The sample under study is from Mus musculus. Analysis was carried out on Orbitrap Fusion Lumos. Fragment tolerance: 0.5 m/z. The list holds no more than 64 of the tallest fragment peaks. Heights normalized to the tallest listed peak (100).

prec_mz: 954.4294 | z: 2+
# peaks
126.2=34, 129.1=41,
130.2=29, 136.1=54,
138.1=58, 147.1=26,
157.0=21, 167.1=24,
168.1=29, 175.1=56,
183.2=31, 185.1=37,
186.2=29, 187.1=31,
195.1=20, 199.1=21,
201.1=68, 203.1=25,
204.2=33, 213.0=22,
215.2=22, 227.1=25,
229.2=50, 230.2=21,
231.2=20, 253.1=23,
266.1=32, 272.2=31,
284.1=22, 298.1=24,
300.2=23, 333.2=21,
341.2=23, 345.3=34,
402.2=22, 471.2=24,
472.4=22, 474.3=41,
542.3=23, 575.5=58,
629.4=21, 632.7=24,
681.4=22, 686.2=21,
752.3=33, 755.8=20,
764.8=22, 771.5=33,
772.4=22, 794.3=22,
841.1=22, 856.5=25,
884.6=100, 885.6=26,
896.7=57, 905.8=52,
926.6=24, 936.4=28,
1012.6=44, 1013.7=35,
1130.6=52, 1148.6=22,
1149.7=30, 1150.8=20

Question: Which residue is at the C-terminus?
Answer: The residue is arginine (R).

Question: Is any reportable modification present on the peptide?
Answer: Yes. Modification(s): phosphorylation on S10.

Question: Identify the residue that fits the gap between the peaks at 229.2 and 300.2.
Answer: Delta = 71.0; match: alanine (A) (residue mass 71.0).

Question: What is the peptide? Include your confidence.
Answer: EVAMDDHKLS(+79.97)LDELGR - firm, 99%

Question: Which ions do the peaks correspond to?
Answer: 884.6 is y8-98; 201.1 is a2; 575.5 is y10-98^2; 175.1 is y1; 905.8 is prec-98^2; 229.2 is b2; 1012.6 is y9-98; 474.3 is y4; 1013.7 is y9-98 isotope; 345.3 is y3; 771.5 is y7-98; 272.2 is a3; 1149.7 is y10-98; 885.6 is y8-98 isotope; 926.6 is b8; 300.2 is b3; 215.2 is y2-17; 1150.8 is y10-98 isotope